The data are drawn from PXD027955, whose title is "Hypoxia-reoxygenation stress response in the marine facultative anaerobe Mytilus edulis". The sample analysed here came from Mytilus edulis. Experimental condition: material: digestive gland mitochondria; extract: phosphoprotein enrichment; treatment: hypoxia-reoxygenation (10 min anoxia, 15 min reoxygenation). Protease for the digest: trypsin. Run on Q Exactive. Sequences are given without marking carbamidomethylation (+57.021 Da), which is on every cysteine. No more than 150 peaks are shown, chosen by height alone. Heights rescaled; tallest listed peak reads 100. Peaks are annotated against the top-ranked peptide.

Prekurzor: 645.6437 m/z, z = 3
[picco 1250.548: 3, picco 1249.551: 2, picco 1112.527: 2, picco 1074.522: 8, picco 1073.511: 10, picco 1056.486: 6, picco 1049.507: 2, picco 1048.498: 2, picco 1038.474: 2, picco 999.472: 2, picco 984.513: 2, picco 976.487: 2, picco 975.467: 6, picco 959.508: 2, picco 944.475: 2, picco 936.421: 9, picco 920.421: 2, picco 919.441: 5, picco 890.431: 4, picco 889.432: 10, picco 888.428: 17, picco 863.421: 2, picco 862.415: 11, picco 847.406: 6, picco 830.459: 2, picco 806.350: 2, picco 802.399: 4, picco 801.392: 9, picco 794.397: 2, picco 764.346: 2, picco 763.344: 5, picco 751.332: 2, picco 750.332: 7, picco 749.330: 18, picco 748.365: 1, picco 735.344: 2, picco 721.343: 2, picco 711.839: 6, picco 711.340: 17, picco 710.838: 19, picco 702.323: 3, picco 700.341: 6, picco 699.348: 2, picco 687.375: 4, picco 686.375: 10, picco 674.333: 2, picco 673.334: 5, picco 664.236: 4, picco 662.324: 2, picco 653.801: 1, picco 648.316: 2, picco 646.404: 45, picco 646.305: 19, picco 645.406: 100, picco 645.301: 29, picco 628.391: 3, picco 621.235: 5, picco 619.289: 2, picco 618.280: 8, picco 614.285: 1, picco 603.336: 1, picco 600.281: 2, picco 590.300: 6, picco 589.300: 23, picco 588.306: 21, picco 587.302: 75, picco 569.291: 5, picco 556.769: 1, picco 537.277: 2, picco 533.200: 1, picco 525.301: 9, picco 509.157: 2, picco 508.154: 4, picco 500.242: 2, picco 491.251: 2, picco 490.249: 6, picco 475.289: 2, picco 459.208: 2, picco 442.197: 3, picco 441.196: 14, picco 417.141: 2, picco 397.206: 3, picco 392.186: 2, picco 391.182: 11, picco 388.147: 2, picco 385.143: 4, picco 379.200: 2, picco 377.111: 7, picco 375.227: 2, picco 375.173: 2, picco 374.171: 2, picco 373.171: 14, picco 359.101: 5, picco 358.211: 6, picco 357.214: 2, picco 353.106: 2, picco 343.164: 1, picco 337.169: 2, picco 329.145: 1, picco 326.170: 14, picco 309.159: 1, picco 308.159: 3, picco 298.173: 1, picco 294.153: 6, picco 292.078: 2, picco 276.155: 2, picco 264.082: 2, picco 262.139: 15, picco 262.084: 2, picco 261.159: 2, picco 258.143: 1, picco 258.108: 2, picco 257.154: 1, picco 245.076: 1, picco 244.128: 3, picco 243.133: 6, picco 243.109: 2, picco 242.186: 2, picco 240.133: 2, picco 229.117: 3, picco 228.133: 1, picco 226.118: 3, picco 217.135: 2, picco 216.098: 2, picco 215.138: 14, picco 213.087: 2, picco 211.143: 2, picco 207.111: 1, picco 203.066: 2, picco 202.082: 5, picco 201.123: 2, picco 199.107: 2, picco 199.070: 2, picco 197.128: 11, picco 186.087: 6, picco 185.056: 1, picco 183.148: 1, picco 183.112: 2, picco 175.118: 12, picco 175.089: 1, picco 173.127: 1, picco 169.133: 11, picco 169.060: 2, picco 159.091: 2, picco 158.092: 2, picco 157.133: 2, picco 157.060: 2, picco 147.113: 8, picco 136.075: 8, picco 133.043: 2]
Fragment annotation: y1 +K at 147.113, y2 +D at 262.139, y3 +E at 391.182, y4 +V at 490.249, y5 +P at 587.302, y5^2+ at 294.153, y6 +V at 686.375, y7 +D at 801.392, y8 +S at 888.428, y10 +GQ at 1073.511, b2 +LK at 242.186, b3 +D at 357.214, b6 +TCM at 749.330, b7 +I at 862.415, b8 +G at 919.441, b11 +QSD at 1249.551, y2-18 at 244.128, y3-18 at 373.171, y5-18 at 569.291, y10-17 at 1056.486, b5-18 at 600.281, internal-GQ-28 at 158.092, internal-VP-28 at 169.133, internal-SD-18 at 185.056, internal-GQ at 186.087, internal-VP at 197.128, internal-VE-28 at 201.123, internal-SD at 203.066, internal-QS at 216.098, internal-VE at 229.117, internal-ED at 245.076, internal-TC at 262.084, internal-CM-28 at 264.082, internal-CM at 292.078, internal-PVE-18 at 308.159, internal-PVE at 326.170, internal-DTC-18 at 359.101, internal-DTC at 377.111, internal-GQSD at 388.147, internal-PVED at 441.196, internal-DTCM at 508.154, immonium C(cam) at 133.043, y3-18 M+1 at 374.171, y3 M+1 at 392.186, internal-PVED M+1 at 442.197, y4 M+1 at 491.251, internal-DTCM M+1 at 509.157, y5 M+1 at 588.306, y6 M+1 at 687.375, b6 M+1 at 750.332, b6 M+2 at 751.332, y7 M+1 at 802.399, b7 M+1 at 863.421, y8 M+1 at 889.432, y8 M+2 at 890.431, y10 M+1 at 1074.522, b11 M+1 at 1250.548
Top candidate: LKDTCMIGQSDVPVEDK
Assignment confidence: very high
Precursor error: -1.7 ppm | Intensity explained: 45% | Cleavages seen: 13 of 16 | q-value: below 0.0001 | Organism: Mytilus edulis | Measured neutral mass: 1933.909 Da | Stretches of unproven order: L1-K2, T4-M6